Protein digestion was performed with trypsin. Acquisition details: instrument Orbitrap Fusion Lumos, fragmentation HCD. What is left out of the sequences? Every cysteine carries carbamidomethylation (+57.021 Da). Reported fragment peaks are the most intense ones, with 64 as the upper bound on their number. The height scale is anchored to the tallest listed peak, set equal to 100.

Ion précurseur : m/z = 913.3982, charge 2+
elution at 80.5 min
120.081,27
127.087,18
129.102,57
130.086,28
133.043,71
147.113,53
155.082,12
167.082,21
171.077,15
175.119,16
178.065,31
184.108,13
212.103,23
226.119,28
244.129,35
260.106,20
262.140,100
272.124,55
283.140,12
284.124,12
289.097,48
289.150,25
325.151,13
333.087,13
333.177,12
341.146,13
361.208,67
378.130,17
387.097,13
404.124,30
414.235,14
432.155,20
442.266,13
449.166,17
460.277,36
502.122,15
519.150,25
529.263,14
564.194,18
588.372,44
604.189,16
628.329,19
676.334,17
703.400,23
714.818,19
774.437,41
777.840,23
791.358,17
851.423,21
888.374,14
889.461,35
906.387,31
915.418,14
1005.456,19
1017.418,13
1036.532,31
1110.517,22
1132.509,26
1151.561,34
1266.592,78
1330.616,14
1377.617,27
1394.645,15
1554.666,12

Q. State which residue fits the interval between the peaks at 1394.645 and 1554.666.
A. The gap comes to 160.021. The residue that fits is cysteine (C) with carbamidomethylation, residue mass 160.031.

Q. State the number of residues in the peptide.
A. Residues: 16.

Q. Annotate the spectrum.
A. 147.113: y(1) +K | 262.140: y(2) +D | 361.208: y(3) +V | 460.277: y(4) +V | 588.372: y(5) +K | 703.400: y(6) +D | 774.437: y(7) +A | 889.461: y(8) +D | 1036.532: y(9) +F | 1151.561: y(10) +D | 1266.592: y(11) +D | 1394.645: y(12) +Q | 1554.666: y(13) +C | 777.840: y(13)²⁺ | 272.124: b(3) +GDV | 432.155: b(4) +C | 129.102: y(1)-H2O | 130.086: y(1)-NH3 | 442.266: y(4)-H2O | 1377.617: y(12)-NH3 | 244.129: a(3) | 260.106: int. VC | 289.097: int. CQ | 378.130: int. DDF | 404.124: int. CQD | 414.235: int. ADKV | 449.166: int. DFDA | 519.150: int. CQDD | 120.081: imm F | 133.043: imm C(cam)

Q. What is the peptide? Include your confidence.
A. GDVCQDDFDADKVVDK
Confidence in the match: 99%